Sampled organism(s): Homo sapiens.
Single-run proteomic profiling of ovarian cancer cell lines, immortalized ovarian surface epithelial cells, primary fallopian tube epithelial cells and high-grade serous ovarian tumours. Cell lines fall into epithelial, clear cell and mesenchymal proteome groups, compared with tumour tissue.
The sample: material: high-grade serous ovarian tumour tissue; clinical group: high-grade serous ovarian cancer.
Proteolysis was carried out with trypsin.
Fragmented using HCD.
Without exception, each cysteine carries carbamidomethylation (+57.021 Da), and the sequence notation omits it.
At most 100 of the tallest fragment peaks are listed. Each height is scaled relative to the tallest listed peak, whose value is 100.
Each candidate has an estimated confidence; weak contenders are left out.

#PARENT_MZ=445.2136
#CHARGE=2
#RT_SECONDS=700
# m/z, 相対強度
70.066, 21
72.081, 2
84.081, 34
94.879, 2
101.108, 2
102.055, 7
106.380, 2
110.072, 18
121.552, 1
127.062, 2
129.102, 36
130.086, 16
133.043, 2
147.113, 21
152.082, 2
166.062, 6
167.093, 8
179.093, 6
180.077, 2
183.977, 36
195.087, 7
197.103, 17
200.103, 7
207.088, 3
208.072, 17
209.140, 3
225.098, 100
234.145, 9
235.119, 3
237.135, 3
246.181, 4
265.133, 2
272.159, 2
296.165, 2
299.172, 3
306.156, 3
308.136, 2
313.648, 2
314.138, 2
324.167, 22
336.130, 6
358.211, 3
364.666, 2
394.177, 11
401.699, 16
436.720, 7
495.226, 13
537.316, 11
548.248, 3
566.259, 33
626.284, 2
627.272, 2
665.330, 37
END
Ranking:
1. SHVATCSK, probability 99%
Elemental formula: C35H60N12O13S
Calculated monoisotopic mass: 888.4124 Da
Matched intensity: 70%
Bonds covered: 7 of 7
From protein: E3 ubiquitin-protein ligase RNF114 (RNF114, Q9Y508)
Position in protein: 105-112
Taxon: Homo sapiens
Neutral mass: 888.413 Da
Residues whose order the peaks leave open: none
Fragment matches: 72.081 (immonium V), 84.081 (immonium K-NH3), 101.108 (immonium K), 110.072 (immonium H), 129.102 (y1-H2O), 130.086 (y1-NH3), 133.043 (immonium C(cam)), 147.113 (y1), 197.103 (a2), 207.088 (b2-H2O), 209.140 (int(HV-CO)), 225.098 (b2), 234.145 (y2), 237.135 (int(HV)), 272.159 (int(VAT)), 306.156 (b3-H2O), 324.167 (b3), 394.177 (y3), 401.699 (y7++), 495.226 (y4), 548.248 (y5-H2O), 566.259 (y5), 665.330 (y6)